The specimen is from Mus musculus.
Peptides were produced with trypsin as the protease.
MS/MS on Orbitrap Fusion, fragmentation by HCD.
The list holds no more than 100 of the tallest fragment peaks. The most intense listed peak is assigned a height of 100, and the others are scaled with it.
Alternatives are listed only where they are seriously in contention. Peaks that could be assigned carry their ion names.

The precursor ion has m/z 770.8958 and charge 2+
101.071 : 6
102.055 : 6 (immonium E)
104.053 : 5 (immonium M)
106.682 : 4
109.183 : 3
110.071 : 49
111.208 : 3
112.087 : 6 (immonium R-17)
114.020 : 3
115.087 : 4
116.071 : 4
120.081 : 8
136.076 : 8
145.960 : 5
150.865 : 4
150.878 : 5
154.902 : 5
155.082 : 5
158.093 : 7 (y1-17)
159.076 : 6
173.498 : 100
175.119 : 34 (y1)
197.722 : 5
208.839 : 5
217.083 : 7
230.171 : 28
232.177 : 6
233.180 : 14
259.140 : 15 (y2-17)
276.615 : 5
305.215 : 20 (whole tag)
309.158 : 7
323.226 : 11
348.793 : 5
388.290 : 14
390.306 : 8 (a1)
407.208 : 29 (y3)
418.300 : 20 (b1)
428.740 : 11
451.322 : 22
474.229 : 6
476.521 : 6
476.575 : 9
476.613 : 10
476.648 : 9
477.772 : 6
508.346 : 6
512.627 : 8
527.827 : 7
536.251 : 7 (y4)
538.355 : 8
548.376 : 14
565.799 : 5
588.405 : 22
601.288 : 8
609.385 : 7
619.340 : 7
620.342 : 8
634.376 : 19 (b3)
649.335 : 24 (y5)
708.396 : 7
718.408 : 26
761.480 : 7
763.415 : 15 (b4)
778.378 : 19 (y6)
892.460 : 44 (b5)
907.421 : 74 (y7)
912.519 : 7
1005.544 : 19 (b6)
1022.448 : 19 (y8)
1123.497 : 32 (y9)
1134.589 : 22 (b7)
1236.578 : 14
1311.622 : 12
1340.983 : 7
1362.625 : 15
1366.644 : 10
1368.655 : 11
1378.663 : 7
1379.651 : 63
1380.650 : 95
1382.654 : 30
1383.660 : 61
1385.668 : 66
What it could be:
1) (tmtpro)-LTDEEIEMTR, 0.99
Mods: a TMTpro tag on the N-terminus
Molecular formula: C58[13C]7H110N14[15N]2O24S
Calculated mass: 1539.7775 Da
Precursor error: -0.3 ppm
Matched intensity: 32%
Bond coverage: 8 of 9
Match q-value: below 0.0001
Protein match: Mitochondrial-processing peptidase subunit alpha (Pmpca, Q9DC61)
Protein's organism: Mus musculus
Measured neutral mass: 1539.777 Da
Residues whose order the peaks leave open: M8-T9